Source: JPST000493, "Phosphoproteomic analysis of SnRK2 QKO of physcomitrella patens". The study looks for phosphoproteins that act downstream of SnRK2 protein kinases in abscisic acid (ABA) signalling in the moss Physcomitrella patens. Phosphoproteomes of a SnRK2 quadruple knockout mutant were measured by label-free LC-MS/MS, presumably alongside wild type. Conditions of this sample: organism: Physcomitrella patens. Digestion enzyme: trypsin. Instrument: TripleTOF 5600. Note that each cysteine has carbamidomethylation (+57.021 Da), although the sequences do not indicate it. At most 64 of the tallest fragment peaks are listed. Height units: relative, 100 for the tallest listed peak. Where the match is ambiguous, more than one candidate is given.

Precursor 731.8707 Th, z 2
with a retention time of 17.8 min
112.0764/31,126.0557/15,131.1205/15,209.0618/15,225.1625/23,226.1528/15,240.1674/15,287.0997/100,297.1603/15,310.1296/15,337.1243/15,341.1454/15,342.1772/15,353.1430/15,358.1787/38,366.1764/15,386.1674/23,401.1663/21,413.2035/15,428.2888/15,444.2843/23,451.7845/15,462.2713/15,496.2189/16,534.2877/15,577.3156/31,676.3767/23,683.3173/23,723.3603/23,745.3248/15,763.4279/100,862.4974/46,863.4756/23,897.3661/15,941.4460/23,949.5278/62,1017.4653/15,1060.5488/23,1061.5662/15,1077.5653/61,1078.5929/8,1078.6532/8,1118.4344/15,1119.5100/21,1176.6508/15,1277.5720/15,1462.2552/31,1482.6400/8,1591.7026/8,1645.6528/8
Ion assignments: 577.3156 (y5) | 676.3767 (y6) | 763.4279 (y7) | 862.4974 (y8) | 949.5278 (y9) | 1077.5653 (y10) | 1176.6508 (y11) | 287.0997 (b3) | 386.1674 (b4) | 1060.5488 (y10-NH3) | 496.2189 (b5-H2O) | 723.3603 (parent-NH3++) | 342.1772 (int. NVQ)
Hits:
1) DGNVQSVSVSELTK: 0.99
PTMs: none | Error: -2.9 ppm | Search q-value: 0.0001 | Observed mass: 1461.727 Da